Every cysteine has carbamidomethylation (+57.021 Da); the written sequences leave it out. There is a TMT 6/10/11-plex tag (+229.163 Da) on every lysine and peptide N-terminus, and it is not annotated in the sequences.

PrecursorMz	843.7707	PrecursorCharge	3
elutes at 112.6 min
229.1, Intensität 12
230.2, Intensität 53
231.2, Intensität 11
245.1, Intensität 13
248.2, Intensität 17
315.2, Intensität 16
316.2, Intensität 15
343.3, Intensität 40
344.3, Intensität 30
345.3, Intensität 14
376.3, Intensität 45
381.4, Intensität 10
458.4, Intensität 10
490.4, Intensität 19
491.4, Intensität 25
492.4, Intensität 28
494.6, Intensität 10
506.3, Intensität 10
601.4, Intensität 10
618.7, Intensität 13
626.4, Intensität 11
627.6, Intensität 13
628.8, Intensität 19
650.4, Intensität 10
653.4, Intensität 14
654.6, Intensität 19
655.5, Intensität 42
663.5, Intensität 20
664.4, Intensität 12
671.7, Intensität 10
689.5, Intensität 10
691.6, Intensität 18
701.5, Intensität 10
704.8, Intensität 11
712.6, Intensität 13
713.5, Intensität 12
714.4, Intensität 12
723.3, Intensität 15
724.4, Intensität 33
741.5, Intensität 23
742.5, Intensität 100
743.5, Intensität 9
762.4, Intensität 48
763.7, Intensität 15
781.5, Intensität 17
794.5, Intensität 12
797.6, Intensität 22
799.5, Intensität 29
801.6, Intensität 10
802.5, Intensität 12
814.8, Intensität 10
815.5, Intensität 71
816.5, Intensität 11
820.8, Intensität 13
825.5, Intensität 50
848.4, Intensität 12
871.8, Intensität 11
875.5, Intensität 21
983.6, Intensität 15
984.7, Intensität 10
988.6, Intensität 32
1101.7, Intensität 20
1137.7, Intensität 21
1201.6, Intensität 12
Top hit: DSNTDILLVGAPM(+15.99)YMGTEK (fairly high) or DSNTDILLVGAPMYM(+15.99)GTEK (very low)
Chemical formula: C104[13C]8H183N23[15N]2O36S2 | Bonds covered: 8 of 18 | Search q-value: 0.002 | Protein match: Integrin alpha-1 (ITGA1, P56199) | Organism: Homo sapiens | Order taken from the database: D1-D5, V9-A11, P12-Y14, G16-E18
What each peak is (top candidate):
| m/z | ion |
|---|---|
| 376.3 | y1 |
| 663.5 | y4 |
| 762.4 | b5 |
| 794.5 | y5 |
| 875.5 | b6 |
| 988.6 | b7 |
| 1101.7 | b8 |
| 1201.6 | y8 |

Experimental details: Organism: Homo sapiens. Proteolysis: trypsin. Spectra were recorded on Orbitrap Fusion using HCD fragmentation. MS2 resolution: low (0.5 m/z tolerance).